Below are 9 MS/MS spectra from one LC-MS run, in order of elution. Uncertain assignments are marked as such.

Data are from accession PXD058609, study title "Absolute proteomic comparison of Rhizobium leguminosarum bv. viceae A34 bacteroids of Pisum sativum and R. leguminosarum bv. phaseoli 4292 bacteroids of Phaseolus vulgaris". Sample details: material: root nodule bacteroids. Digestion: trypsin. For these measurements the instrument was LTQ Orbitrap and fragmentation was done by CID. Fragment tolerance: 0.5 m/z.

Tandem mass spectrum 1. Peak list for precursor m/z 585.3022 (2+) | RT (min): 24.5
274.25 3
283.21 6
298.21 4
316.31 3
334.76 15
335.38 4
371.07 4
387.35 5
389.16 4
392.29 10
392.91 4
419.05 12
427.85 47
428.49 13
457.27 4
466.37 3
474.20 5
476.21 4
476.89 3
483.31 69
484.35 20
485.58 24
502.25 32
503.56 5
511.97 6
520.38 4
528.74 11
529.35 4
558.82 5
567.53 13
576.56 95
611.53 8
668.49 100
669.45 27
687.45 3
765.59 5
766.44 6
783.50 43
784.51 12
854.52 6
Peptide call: LSDAN[Deamidated]GKPNPR 0.99
Molecular formula: C48H80N16O18; Explained intensity: 78%; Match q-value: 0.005; Protein match: LysM peptidoglycan-binding domain-containing protein (GFL91_11110, A0A8I2KGJ3); Residues: 651-661; Observed mass: 1168.590 Da; Order taken from the database: N9-R11
Peak identities: 483.31 -> y4, 611.53 -> y5, 668.49 -> y6, 334.76 -> y6^2, 783.50 -> y7, 392.29 -> y7^2, 854.52 -> y8, 427.85 -> y8^2, 485.58 -> y9^2, 528.74 -> y10^2, 316.31 -> b3, 387.35 -> b4, 502.25 -> b5, 687.45 -> b7, 784.51 -> b8, 466.37 -> y4-NH3, 298.21 -> b3-H2O, 576.56 -> prec-H2O^2, 484.35 -> y4 13C

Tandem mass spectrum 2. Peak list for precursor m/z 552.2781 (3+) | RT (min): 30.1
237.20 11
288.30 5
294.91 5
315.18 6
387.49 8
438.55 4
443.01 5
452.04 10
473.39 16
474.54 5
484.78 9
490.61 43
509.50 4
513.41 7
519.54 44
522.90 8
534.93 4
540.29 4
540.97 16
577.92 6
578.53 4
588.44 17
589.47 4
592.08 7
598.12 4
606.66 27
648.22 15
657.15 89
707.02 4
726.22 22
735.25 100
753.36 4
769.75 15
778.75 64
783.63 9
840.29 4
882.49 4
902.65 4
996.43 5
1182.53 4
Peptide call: VSGVTGHDEGQN[Deamidated]GKLR 0.99
Molecular formula: C67H111N23O26; Explained intensity: 87%; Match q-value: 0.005; Protein match: Pyrophosphate--fructose 6-phosphate 1-phosphotransferase (pfp, A0A8I2H277); Residues: 354-369; Observed mass: 1653.812 Da; Order taken from the database: G3-V4, G10-Q11, G13-K14, L15-R16
Peak identities: 288.30 -> y2, 473.39 -> y4, 237.20 -> y4^2, 588.44 -> y5, 294.91 -> y5^2, 387.49 -> y7^2, 902.65 -> y8, 452.04 -> y8^2, 509.50 -> y9^2, 577.92 -> y10^2, 606.66 -> y11^2, 657.15 -> y12^2, 438.55 -> y12^3, 735.25 -> y14^2, 490.61 -> y14^3, 778.75 -> y15^2, 519.54 -> y15^3, 753.36 -> b8, 882.49 -> b9, 1182.53 -> b12, 592.08 -> b12^2, 443.01 -> y8-H2O^2, 726.22 -> y14-H2O^2, 648.22 -> y12-H2O^2 or y12-NH3^2, 769.75 -> y15-H2O^2 or y15-NH3^2, 474.54 -> y4 13C, 589.47 -> y5 13C

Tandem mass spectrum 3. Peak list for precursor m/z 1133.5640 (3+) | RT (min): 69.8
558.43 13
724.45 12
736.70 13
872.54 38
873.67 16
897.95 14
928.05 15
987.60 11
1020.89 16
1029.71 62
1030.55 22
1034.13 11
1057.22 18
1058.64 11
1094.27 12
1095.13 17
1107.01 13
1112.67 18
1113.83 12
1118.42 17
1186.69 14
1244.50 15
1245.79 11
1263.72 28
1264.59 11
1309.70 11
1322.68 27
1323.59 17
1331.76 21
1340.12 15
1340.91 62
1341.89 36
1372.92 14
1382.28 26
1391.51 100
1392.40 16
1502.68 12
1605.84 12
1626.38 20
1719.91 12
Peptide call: LVEFKHGGTEIEPGLADSWSVSADGKEYTFK picked at isotope +1 0.90
Molecular formula: C154H229N37O50; Explained intensity: 69%; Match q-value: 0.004; Protein match: DppA protein (dppA, Q9AE45); Residues: 59-89; Observed mass: 3397.670 Da (M+1 peak); Order taken from the database: L1-K5, H6-I11, P13-A16, S18-W19, V21-S22, G25-E27, T29-F30
Peak identities: 558.43 -> y4, 872.54 -> y7, 987.60 -> y8, 1058.64 -> y9, 1244.50 -> y11, 1331.76 -> y12, 1719.91 -> y15, 1029.71 -> y19^2, 1094.27 -> y20^2, 1391.51 -> y26^2, 928.05 -> y26^3, 1340.91 -> b12, 897.95 -> b17^2, 1034.13 -> b19^2, 1263.72 -> b24^2, 1502.68 -> b28^2, 1626.38 -> b30^2, 1382.28 -> y26-H2O^2, 1118.42 -> b21-H2O^2, 1322.68 -> y25^2 or b12-H2O, 873.67 -> y7 13C, 1341.89 -> b12 13C

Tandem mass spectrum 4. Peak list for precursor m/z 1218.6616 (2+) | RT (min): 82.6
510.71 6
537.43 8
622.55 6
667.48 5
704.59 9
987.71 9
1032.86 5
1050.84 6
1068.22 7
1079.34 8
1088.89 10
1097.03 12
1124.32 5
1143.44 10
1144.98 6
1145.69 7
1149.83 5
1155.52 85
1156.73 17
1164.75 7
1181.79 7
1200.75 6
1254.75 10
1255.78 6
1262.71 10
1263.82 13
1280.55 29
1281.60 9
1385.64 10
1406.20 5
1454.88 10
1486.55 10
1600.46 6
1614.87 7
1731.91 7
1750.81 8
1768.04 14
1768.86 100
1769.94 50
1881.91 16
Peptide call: LAGQAILPANTMVPAPADAPEFLK picked at isotope +1 0.90
Molecular formula: C111H179N27O32S; Explained intensity: 72%; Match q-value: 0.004; Observed mass: 2435.309 Da (M+1 peak); Order taken from the database: L1-I6, P8-N10, P14-A15, P16-D18, A19-K24
Peak identities: 704.59 -> y6, 987.71 -> y9, 1155.52 -> y11, 1254.75 -> y12, 1385.64 -> y13, 1486.55 -> y14, 1768.86 -> y17, 1881.91 -> y18, 667.48 -> b7, 1181.79 -> b12, 1280.55 -> b13, 1731.91 -> b18, 1750.81 -> y17-H2O, 537.43 -> b6-NH3, 1164.75 -> b12-NH3, 1262.71 -> b13-H2O, 1263.82 -> b13-NH3, 1255.78 -> y12 13C, 1281.60 -> b13 13C, 1769.94 -> y17 13C

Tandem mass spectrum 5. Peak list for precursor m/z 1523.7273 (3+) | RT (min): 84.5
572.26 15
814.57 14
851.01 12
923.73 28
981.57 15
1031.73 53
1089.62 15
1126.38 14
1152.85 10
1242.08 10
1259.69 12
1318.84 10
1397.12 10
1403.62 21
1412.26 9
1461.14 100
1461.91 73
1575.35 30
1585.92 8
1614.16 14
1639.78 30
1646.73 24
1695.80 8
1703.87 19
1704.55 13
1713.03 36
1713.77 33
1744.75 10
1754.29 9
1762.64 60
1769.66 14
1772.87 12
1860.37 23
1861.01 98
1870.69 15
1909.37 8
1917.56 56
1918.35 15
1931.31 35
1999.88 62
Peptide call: TNNLQYNPVVFEN[Deamidated]LPEVNAAYDAGRC[Carbamidomethyl]DVYTTDQSGLYSLR picked at isotope +1 0.50; or TNNLQYNPVVFENLPEVN[Deamidated]AAYDAGRC[Carbamidomethyl]DVYTTDQSGLYSLR picked at isotope +1 0.35
Observed mass: 4568.160 Da (M+1 peak)
Peak identities (top candidate): 923.73 -> y8, 1403.62 -> y12, 1031.73 -> y18^2, 1461.14 -> y26^2, 1575.35 -> y28^2, 1639.78 -> y29^2, 1713.03 -> y30^2, 1762.64 -> y31^2, 1861.01 -> y33^2, 1917.56 -> y34^2, 1999.88 -> y35^2, 572.26 -> b10^2, 1744.75 -> b15, 1931.31 -> b34^2, 1704.55 -> y30-H2O^2, 1754.29 -> y31-NH3^2 or y31-H2O^2, 1909.37 -> y34-NH3^2 or y34-H2O^2

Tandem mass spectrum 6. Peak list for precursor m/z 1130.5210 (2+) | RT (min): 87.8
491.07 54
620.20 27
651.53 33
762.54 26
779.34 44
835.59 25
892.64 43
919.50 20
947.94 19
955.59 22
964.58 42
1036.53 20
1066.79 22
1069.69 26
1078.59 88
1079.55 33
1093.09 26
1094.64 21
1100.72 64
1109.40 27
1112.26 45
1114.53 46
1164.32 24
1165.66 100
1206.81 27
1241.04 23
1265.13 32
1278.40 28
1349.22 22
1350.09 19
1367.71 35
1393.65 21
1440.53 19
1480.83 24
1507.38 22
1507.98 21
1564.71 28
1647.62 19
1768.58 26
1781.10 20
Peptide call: FAIFDTGNDLSWLQC[Carbamidomethyl]SPC[Carbamidomethyl]K picked at isotope +1 0.99
Molecular formula: C100H147N25O31S2; Explained intensity: 51%; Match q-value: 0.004; Protein match: Peptidase A1 domain-containing protein (PHAVU_005G045800g, V7BT32); Residues: 129-147; Observed mass: 2259.027 Da (M+1 peak); Order taken from the database: F1-I3, D5-T6, S16-K19
Peak identities: 491.07 -> y4, 651.53 -> y5, 779.34 -> y6, 892.64 -> y7, 1078.59 -> y8, 1165.66 -> y9, 1278.40 -> y10, 1393.65 -> y11, 1507.98 -> y12, 1564.71 -> y13, 1781.10 -> y15, 964.58 -> y16^2, 1094.64 -> b10, 1367.71 -> b12, 1480.83 -> b13, 955.59 -> y16-H2O^2, 1079.55 -> y8 13C

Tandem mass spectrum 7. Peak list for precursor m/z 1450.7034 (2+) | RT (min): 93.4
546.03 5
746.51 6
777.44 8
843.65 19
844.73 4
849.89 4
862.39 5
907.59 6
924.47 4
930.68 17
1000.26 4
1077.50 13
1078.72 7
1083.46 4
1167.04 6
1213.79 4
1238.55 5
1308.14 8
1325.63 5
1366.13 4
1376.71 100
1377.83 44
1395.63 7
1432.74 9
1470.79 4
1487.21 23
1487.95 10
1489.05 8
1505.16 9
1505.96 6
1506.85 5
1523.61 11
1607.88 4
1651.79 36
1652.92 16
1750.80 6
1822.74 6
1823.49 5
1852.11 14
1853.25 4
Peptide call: LGN[Deamidated]GQEFDGETVFQPSDFSPTPLFLR picked at isotope +1 0.75; or LGNGQ[Deamidated]EFDGETVFQPSDFSPTPLFLR picked at isotope +1 0.10
Protein match: Subtilisin-like protease (PHAVU_003G214100g, V7CBN8); Residues: 345-370; Observed mass: 2899.392 Da (M+1 peak)
Peak identities (top candidate): 746.51 -> y6, 843.65 -> y7, 930.68 -> y8, 1077.50 -> y9, 1376.71 -> y12, 1651.79 -> y14, 1750.80 -> y15, 1852.11 -> y16, 862.39 -> b8, 1395.63 -> b13, 1523.61 -> b14, 1822.74 -> b17, 1487.95 -> y13-NH3, 844.73 -> y7 13C, 1377.83 -> y12 13C, 1489.05 -> y13-NH3 13C, 1652.92 -> y14 13C, 1853.25 -> y16 13C

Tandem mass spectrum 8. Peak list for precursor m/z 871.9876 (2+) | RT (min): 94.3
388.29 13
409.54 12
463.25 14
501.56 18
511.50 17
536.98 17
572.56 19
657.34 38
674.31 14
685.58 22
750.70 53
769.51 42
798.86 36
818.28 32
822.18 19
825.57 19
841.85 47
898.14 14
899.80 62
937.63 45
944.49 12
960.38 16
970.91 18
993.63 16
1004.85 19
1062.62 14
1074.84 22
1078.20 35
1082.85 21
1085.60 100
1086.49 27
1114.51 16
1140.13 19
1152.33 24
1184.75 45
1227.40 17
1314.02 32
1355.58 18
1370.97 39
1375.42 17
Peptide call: LEEGEVDATLLALAGLK picked at isotope +1 0.99
Molecular formula: C77H132N18O27; Explained intensity: 51%; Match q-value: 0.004; Protein match: Porphobilinogen deaminase (hemC, A0A8G2MTX6); Residues: 161-177; Observed mass: 1741.961 Da (M+1 peak); Order taken from the database: L1-E2, A14-K17
Peak identities: 388.29 -> y4, 501.56 -> y5, 572.56 -> y6, 685.58 -> y7, 798.86 -> y8, 899.80 -> y9, 970.91 -> y10, 1085.60 -> y11, 1184.75 -> y12, 1314.02 -> y13, 1370.97 -> y14, 750.70 -> y15^2, 657.34 -> b6, 944.49 -> b9, 825.57 -> b8-H2O, 1086.49 -> y11 13C

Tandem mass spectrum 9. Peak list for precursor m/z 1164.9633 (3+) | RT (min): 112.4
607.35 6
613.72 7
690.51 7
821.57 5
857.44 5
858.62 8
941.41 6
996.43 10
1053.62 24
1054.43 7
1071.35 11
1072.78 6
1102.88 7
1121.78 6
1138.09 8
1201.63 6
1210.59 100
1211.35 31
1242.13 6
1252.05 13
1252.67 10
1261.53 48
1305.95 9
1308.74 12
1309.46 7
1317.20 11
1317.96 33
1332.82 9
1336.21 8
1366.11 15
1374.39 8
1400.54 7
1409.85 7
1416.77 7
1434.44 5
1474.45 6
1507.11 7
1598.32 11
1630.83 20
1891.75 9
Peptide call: AMLEDIAILTGGTVISEDLGIKLESVTLDM[Oxidation]LGR picked at isotope +3 0.60
Observed mass: 3491.868 Da (M+3 peak)
Peak identities: 607.35 -> y5, 821.57 -> y7, 996.43 -> y18^2, 1102.88 -> y20^2, 1210.59 -> y23^2, 1317.20 -> y25^2, 857.44 -> b8, 1071.35 -> b10, 1242.13 -> b24^2, 1252.05 -> y24-H2O^2 or y24-NH3^2